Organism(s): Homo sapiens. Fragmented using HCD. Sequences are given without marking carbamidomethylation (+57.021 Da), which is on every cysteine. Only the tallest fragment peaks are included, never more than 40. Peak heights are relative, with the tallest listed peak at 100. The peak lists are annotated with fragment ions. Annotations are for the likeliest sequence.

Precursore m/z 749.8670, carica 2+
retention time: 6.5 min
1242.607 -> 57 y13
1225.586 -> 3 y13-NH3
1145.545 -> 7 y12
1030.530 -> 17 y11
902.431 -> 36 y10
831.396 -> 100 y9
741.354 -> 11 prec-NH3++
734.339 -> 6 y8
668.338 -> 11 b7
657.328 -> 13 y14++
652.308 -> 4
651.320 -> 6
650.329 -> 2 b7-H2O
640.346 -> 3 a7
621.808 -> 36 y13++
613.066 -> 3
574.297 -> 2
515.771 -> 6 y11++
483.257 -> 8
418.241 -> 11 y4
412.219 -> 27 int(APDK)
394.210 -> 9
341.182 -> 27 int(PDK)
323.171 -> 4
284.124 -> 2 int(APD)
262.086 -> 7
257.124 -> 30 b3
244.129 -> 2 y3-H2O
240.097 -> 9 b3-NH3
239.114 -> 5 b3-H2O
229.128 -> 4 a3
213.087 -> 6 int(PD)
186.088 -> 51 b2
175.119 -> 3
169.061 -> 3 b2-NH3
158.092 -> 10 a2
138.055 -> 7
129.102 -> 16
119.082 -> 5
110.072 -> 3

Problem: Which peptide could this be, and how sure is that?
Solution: NAAPDKAPGSGDRVSG
Conf.: 99%